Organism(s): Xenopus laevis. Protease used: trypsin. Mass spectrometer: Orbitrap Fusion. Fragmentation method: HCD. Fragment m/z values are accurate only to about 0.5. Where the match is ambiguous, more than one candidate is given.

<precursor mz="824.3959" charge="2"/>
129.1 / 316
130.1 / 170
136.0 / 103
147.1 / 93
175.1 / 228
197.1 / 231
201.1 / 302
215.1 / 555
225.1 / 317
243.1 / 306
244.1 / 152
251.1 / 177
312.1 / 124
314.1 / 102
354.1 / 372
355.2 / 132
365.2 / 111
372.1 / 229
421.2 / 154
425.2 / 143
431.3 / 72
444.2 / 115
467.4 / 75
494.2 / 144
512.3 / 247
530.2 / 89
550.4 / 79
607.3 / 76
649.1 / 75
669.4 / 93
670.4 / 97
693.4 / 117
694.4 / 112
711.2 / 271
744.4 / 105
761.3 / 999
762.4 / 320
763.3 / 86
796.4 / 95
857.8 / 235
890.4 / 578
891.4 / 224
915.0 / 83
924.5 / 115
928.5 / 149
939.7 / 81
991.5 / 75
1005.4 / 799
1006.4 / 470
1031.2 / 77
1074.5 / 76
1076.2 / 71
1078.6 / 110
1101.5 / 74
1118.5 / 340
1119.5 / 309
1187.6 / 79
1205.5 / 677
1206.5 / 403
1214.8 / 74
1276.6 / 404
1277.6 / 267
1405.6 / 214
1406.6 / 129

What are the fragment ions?
- 761.3: y6
- 1005.4: y8
- 1205.5: y10
- 890.4: y7
- 215.1: a2
- 1006.4: y8 isotope
- 1276.6: y11
- 1206.5: y10 isotope
- 354.1: b3-H2O
- 1118.5: y9
- 762.4: y6 isotope
- 225.1: b2-H2O
- 243.1: b2
- 1277.6: y11 isotope
- 512.3: b5-H2O
- 372.1: b3
- 175.1: y1
- 891.4: y7 isotope
- 1405.6: y12
- 421.2: y3
- 494.2: y8-H2O^2
- 425.2: b4-H2O
- 1406.6: y12 isotope
- 744.4: y6-NH3
- 530.2: b5
- 550.4: y4
- 1187.6: y10-H2O
- 1101.5: y9-NH3

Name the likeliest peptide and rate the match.
ELEASLDEPNEFVR 99%

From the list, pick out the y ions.
y1, y3, y4, y6, y7, y8, y9, y10, y11 and y12.